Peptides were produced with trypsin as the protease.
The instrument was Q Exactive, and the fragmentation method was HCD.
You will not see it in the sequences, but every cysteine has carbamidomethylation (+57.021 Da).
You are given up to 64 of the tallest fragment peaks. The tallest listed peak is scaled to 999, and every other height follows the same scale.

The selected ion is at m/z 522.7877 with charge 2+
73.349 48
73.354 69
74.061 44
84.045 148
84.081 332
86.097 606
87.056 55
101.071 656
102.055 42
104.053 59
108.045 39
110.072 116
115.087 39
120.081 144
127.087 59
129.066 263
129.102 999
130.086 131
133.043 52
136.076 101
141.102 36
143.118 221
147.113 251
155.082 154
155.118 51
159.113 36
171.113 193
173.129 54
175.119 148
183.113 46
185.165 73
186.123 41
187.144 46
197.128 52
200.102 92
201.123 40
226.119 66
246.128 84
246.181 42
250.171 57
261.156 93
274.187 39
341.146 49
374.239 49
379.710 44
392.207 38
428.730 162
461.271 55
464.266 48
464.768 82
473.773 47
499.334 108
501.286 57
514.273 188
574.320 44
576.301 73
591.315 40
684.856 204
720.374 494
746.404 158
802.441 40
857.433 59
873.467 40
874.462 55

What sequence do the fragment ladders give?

The precursor at m/z 522.7877 with charge 2+ has a neutral mass of 1043.561 Da.

y series, C-terminal end first, starting from the mass of water plus a proton (19.018):
y1 147.113: +128.095 = K
y2 261.156: +114.043 = N
y3 374.239: +113.083 = L/I
y4 461.271: +87.032 = S
y5 576.301: +115.030 = D
y7 746.404: +170.103 = a gap (could be A + V, or G + L/I, in either order)
y8 874.462: +128.058 = Q
The last y ion falls 170.11 short of MH+, which corresponds to a gap (could be A + V, or G + L/I, in either order)

What the steps support is [gap 170.11]Q[gap 170.103]DSLNK; they leave the rest open. L is written for L/I.

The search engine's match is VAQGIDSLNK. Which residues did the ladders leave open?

170.11 = VA (calculated 170.106)
170.103 = GI (calculated 170.106)
Peptide mass: 1043.561 Da (calculated).

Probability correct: 0.99
Peak labels: 84.045 (immonium Q-NH3), 84.081 (immonium K-NH3), 86.097 (immonium L/I), 87.056 (immonium N), 101.071 (immonium Q), 129.102 (y1-H2O), 130.086 (y1-NH3), 143.118 (a2), 147.113 (y1), 171.113 (b2), 261.156 (y2), 374.239 (y3), 428.730 (y8-H2O 2+), 461.271 (y4), 514.273 (p-NH3 2+), 576.301 (y5), 746.404 (y7), 857.433 (y8-NH3), 874.462 (y8)